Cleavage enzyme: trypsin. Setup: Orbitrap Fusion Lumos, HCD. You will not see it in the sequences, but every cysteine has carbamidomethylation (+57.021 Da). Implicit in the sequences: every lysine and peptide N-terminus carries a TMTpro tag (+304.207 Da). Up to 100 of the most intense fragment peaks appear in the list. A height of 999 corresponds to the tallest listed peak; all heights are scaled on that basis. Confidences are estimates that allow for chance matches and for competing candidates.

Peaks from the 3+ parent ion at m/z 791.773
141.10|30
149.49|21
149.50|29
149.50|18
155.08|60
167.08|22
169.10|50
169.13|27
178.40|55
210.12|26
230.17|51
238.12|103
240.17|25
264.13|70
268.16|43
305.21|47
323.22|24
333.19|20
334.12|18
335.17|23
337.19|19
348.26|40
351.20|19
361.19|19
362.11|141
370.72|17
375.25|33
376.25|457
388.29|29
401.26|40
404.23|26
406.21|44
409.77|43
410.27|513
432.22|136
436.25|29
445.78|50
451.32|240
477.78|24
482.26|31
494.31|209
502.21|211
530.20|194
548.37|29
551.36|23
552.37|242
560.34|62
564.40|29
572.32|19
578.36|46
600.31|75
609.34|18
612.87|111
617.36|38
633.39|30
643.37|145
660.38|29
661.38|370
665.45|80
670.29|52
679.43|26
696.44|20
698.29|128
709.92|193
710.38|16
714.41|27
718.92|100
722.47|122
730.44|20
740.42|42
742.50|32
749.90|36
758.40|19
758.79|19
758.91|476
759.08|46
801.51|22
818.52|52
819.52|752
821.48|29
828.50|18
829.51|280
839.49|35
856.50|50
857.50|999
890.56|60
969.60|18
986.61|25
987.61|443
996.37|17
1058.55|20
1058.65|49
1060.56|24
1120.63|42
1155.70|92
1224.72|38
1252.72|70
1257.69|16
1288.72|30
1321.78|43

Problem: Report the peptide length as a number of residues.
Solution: It contains 18 residues.

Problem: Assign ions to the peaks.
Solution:
141.10	internal-PA-28
155.08	internal-PG
169.10	internal-PA
268.16	internal-PGL
305.21	cleaved tag
337.19	internal-PAPA
348.26	a1
362.11	internal-PPS(ph)
376.25	b1
401.26	y5-18(2+)
410.27	y5(2+)
436.25	internal-PAPGL
445.78	y6(2+)
451.32	y1
482.26	internal-PSTPV
494.31	y7(2+)
530.20	internal-PPS(ph)PA
552.37	y2
560.34	b3
578.36	y9(2+)
612.87	y10-98(2+)
633.39	a4
643.37	b4-18
661.38	b4
665.45	y3
709.92	y12-98(2+)
710.38	y11(2+)
722.47	y4
740.42	b5-18
749.90	y12-18(2+)
758.91	y12(2+)
801.51	y5-18
819.52	y5
829.51	a6
839.49	b6-18
857.50	b6
890.56	y6
969.60	y7-18
987.61	y7
1058.65	y8
1120.63	b9-98
1155.70	y9
1224.72	y10-98
1288.72	b11-98
1321.78	y11-98

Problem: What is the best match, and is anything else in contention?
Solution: APSTPVPPS(ph)PAPAPGLTK
Estimated probability: 0.99

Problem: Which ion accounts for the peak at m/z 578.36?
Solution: The ion y9(2+) accounts for m/z 578.36: the last 9 residues (PAPAPGLTK), charge 2+.

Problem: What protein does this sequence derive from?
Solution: Microspherule protein 1 (MCRS1, Q96EZ8), residues 100 to 117.